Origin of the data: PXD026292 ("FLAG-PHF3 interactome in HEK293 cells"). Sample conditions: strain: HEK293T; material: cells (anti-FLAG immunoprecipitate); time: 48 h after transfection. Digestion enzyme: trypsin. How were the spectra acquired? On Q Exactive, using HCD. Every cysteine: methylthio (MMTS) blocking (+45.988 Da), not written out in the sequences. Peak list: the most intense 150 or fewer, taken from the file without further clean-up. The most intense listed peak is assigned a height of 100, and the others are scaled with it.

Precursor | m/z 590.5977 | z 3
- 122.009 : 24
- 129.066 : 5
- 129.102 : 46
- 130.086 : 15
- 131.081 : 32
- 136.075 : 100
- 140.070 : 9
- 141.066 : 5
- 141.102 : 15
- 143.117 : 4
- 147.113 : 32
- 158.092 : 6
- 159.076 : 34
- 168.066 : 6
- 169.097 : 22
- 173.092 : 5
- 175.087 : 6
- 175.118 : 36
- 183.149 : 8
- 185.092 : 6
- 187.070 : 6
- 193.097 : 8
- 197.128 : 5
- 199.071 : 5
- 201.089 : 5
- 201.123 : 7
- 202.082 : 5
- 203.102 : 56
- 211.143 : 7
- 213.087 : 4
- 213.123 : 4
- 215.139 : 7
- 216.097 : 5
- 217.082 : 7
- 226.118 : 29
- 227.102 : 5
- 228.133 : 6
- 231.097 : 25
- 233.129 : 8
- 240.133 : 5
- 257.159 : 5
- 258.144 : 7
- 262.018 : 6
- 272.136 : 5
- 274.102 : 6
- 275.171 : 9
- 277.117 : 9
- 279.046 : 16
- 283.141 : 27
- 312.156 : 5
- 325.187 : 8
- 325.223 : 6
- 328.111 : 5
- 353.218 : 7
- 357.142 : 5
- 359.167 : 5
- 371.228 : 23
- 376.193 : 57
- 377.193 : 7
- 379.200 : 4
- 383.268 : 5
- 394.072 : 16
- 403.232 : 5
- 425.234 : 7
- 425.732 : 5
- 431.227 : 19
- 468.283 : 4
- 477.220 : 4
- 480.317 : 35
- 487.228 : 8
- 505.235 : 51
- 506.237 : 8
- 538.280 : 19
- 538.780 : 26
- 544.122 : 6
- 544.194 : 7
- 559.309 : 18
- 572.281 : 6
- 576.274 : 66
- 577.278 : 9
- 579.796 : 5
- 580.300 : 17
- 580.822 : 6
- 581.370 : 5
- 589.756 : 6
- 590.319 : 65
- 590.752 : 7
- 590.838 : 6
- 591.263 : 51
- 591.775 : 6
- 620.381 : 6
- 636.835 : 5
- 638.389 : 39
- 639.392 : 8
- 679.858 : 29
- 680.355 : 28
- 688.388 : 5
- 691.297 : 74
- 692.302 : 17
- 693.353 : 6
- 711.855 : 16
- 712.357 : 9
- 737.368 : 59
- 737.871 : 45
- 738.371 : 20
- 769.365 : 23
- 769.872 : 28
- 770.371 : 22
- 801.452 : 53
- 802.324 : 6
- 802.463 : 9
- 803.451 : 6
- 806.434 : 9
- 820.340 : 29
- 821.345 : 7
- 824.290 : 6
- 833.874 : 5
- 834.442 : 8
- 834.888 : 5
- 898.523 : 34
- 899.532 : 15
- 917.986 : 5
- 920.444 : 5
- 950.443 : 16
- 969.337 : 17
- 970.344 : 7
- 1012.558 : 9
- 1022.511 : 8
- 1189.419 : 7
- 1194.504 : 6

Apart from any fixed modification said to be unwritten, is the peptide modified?
Modifications to report: none.

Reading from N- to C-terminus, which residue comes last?
R (arginine).

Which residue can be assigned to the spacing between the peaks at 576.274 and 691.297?
The separation is 115.023, consistent with aspartate (D) at residue mass 115.027.

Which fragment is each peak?
y1 +R = 175.12, y3 +SN = 376.19, y4 +E = 505.24, y5 +A = 576.27, y6 +D = 691.30, y7 +E = 820.34, y8 +C = 969.34, y10 +GY = 1189.42, b3 +KIE = 371.23, b4 +P = 468.28, b5 +L = 581.37, b6 +G = 638.39, b7 +Y = 801.45, b8 +C = 950.44, b10 +ED = 1194.50, y1-NH3 = 158.09, y2-NH3 = 272.14, y3-NH3 = 359.17, y4-H2O = 487.23, y7-H2O = 802.32, b3-H2O = 353.22, b6-H2O = 620.38, internal-CED = 394.07, internal-PLGY = 431.23, Y immonium = 136.08, y3 iso1 = 377.19, y4 iso1 = 506.24, y5 iso1 = 577.28, b6 iso1 = 639.39, y6 iso1 = 692.30, y7 iso1 = 821.35, y8 iso1 = 970.34

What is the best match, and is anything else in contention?
KIEPLGYCEDAESNR 0.98

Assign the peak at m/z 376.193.
m/z 376.193: y3, the last 3 residues (SNR), charge 1+.

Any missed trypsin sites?
1, C-terminal to K1.